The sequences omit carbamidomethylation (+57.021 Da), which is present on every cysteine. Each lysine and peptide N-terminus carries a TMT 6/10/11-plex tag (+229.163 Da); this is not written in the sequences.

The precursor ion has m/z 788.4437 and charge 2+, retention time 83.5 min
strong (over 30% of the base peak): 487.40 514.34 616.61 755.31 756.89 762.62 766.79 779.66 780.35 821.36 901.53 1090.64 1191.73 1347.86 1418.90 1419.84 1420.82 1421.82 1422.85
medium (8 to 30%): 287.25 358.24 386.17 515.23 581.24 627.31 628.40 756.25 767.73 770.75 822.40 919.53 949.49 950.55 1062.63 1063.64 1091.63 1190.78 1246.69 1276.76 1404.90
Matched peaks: {"b1": 287.25, "a2": 358.24, "b2": 386.17, "b3": 514.34, "b4": 627.31, "b5": 755.31, "p-H2O++": 779.66, "p-NH3++": 780.35, "y7": 821.36, "y7 isotope": 822.40, "y8": 949.49, "y9": 1062.63, "y10": 1190.78}
Top hit: GVQIQYNQALGR 0.75
Neutral mass: 1574.873 Da

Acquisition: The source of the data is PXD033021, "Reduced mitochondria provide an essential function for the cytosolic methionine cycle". Origin (species): Paratrimastix pyriformis. Peptides were generated by digestion with trypsin. The spectra come from Orbitrap Fusion, and fragmentation was by CID. Fragments were measured at unit resolution, so match them within 0.5 m/z.